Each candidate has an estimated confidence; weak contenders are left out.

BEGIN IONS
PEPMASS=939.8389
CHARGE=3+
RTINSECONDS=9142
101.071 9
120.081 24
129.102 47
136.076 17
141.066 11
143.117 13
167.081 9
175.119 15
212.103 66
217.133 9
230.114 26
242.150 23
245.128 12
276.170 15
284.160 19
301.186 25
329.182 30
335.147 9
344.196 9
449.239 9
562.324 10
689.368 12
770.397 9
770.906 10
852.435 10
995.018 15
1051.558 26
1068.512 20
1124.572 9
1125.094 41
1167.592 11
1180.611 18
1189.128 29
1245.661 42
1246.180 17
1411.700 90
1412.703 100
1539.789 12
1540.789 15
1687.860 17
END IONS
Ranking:
  GTAVLQFLTSLFKPFVESYQLLC(+57.02)R | 0.90
Elemental formula: C132H205N31O35S
Error: +0.5 ppm
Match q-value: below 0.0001
Protein: Dihydroxyacetone phosphate acyltransferase (Gnpat, P98192)
Organism: Mus musculus
Neutral mass: 2816.495 Da
Order not shown by the fragments: G1-A3, L5-F12, P14-F15, E17-S18, Q20-L22
Ion assignments: 175.119 y1 +R | 335.147 y2 +C(+57.02) | 689.368 y5 +QLL | 852.435 y6 +Y | 1068.512 y8 +ES | 1167.592 y9 +V | 1411.700 y11 +PF | 1539.789 y12 +K | 770.397 y12²⁺ | 230.114 b3 +GTA | 329.182 b4 +V | 141.066 b2-H2O | 212.103 b3-H2O | 301.186 a4 | 344.196 int. PFV | 449.239 int. FLTS | 101.071 imm(Q) | 120.081 imm(F) | 136.076 imm(Y) | 1412.703 y11 isotope | 1540.789 y12 isotope

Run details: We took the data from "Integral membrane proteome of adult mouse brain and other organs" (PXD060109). Organism of origin: Mus musculus. The protein sample was treated with trypsin for digestion.